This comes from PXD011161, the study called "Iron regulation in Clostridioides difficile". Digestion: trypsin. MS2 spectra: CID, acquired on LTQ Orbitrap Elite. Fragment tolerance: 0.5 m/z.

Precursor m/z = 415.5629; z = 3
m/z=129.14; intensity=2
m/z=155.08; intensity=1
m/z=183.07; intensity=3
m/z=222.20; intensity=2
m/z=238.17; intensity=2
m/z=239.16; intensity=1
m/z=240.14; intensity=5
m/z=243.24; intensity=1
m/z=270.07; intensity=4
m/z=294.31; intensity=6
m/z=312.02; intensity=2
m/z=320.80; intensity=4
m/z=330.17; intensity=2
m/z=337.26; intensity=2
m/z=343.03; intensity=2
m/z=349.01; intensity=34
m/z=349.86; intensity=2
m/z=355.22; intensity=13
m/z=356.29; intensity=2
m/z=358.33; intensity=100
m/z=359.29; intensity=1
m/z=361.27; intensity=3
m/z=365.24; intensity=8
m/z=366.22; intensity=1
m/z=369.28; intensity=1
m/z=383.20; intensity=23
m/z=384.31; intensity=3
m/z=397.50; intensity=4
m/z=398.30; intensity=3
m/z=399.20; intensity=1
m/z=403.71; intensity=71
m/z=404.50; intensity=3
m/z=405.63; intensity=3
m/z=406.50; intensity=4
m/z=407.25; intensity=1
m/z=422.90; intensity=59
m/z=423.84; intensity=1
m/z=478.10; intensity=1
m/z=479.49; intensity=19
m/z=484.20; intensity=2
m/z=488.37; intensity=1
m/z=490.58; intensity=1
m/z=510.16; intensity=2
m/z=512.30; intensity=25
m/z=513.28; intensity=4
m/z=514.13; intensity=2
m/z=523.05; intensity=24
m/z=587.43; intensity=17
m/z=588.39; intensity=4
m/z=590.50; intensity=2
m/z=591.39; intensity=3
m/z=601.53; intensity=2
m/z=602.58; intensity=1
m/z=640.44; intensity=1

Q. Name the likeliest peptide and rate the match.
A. EASLEKPETLK
Confidence in the match: firm

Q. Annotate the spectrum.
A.
y3 +TLK: 361.27
y5 +PE: 587.43
y5++: 294.31
y6++ +K: 358.33
y7++ +E: 422.90
y8++ +L: 479.49
y9++ +S: 523.05
y9+++: 349.01
b2-H2O: 183.07
b3-H2O: 270.07
b4-H2O: 383.20
b5-H2O: 512.30
b4-H2O M+1: 384.31
b5-H2O M+1: 513.28
y5 M+1: 588.39

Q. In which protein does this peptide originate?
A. Phosphoribosylformylglycinamidine synthase (purL, A0AAX3H3P0), residues 154 to 164; it is shared, with other genes numbering 2.

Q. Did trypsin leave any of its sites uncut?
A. It has none.

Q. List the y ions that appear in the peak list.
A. y3, y5, y6, y7, y8 and y9.

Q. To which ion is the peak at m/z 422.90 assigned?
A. m/z 422.90 is assigned as y7++, that is, the last 7 residues (EKPETLK), charge 2+.